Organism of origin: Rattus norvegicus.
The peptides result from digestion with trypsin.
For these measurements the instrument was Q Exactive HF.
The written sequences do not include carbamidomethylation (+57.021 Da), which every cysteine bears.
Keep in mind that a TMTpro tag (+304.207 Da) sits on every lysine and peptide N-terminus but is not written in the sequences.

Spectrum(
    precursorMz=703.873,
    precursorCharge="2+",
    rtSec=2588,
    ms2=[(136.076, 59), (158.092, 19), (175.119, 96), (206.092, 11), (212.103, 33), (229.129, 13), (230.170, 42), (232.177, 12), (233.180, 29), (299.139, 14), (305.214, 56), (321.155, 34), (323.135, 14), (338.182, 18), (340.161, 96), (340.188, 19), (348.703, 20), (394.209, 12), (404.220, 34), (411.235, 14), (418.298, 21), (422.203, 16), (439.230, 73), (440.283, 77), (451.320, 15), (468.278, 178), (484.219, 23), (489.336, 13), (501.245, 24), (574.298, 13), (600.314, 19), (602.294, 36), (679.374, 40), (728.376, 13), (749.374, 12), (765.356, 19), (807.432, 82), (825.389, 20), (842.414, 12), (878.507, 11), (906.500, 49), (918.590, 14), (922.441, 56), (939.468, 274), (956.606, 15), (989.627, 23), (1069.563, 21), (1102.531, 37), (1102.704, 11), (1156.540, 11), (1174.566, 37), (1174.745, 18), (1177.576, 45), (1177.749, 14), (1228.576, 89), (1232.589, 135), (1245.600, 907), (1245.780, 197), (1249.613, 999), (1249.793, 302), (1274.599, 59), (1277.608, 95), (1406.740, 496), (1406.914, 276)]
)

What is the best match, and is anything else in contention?
YPNQVYYR - very high, 99%

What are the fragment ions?
  1406.740 p
  939.468 y7
  468.278 b1
  340.161 int. PNQ
  175.119 y1
  807.432 b4
  440.283 a1
  439.230 int. PNQV
  136.076 immonium Y
  305.214 cleaved tag
  922.441 y7-17
  906.500 b5
  679.374 b3
  602.294 int. PNQVY
  321.155 y2-17
  501.245 y3
  484.219 y3-17
  1069.563 b6
  825.389 y6-17
  600.314 y4
  765.356 int. PNQVYY
  158.092 y1-17
  338.182 y2
  728.376 y5
  842.414 y6
  878.507 a5

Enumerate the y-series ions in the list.
y1, y2, y3, y4, y5, y6 and y7.